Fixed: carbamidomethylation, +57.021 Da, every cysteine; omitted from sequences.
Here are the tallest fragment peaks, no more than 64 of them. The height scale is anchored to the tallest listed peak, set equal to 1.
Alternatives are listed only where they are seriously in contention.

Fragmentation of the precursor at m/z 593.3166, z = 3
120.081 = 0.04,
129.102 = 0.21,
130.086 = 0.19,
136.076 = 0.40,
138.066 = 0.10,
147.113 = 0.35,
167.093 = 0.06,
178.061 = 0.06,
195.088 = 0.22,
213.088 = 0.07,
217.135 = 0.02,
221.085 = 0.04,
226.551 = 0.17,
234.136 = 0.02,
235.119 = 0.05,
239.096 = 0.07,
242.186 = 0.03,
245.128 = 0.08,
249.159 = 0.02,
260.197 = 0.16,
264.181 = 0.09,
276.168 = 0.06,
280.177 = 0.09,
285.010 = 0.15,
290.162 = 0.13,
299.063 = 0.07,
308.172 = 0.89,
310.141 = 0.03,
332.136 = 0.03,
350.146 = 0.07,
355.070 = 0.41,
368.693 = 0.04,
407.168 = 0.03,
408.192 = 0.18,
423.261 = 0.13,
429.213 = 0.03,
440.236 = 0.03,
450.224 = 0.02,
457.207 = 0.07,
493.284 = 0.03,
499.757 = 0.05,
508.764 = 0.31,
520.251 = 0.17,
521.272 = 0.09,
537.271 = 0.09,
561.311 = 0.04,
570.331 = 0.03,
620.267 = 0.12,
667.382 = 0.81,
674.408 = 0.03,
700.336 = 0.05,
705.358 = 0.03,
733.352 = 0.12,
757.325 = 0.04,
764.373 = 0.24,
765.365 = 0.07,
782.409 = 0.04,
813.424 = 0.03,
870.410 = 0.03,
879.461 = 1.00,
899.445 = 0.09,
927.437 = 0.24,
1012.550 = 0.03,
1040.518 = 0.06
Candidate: GHGPVLLYQIATHDTR (90%)
PTMs: none; Formula: C79H124N24O23; Calculated monoisotopic mass: 1776.9271 Da; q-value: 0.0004; From protein: Squalene monooxygenase (FOMPIDRAFT_1152955, S8EYN8); Location: 218-233
Peaks accounted for:
120.081 = 0.04 = none,
129.102 = 0.21 = none,
130.086 = 0.19 = none,
136.076 = 0.40 = imm(Y),
138.066 = 0.10 = none,
147.113 = 0.35 = none,
167.093 = 0.06 = a2,
178.061 = 0.06 = none,
195.088 = 0.22 = b2,
213.088 = 0.07 = none,
217.135 = 0.02 = none,
221.085 = 0.04 = none,
226.551 = 0.17 = none,
234.136 = 0.02 = none,
235.119 = 0.05 = none,
239.096 = 0.07 = none,
242.186 = 0.03 = none,
245.128 = 0.08 = none,
249.159 = 0.02 = none,
260.197 = 0.16 = none,
264.181 = 0.09 = none,
276.168 = 0.06 = y2,
280.177 = 0.09 = none,
285.010 = 0.15 = none,
290.162 = 0.13 = none,
299.063 = 0.07 = none,
308.172 = 0.89 = none,
310.141 = 0.03 = none,
332.136 = 0.03 = none,
350.146 = 0.07 = none,
355.070 = 0.41 = none,
368.693 = 0.04 = none,
407.168 = 0.03 = none,
408.192 = 0.18 = none,
423.261 = 0.13 = none,
429.213 = 0.03 = none,
440.236 = 0.03 = none,
450.224 = 0.02 = none,
457.207 = 0.07 = none,
493.284 = 0.03 = none,
499.757 = 0.05 = none,
508.764 = 0.31 = none,
520.251 = 0.17 = none,
521.272 = 0.09 = none,
537.271 = 0.09 = none,
561.311 = 0.04 = b6,
570.331 = 0.03 = none,
620.267 = 0.12 = none,
667.382 = 0.81 = none,
674.408 = 0.03 = b7,
700.336 = 0.05 = y6,
705.358 = 0.03 = none,
733.352 = 0.12 = none,
757.325 = 0.04 = none,
764.373 = 0.24 = none,
765.365 = 0.07 = none,
782.409 = 0.04 = none,
813.424 = 0.03 = y7,
870.410 = 0.03 = none,
879.461 = 1.00 = none,
899.445 = 0.09 = none,
927.437 = 0.24 = none,
1012.550 = 0.03 = none,
1040.518 = 0.06 = none

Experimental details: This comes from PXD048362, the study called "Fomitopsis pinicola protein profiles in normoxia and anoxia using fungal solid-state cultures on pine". Sample: Fomitopsis pinicola. Protein digestion was performed with trypsin. Run on Orbitrap Exploris 480.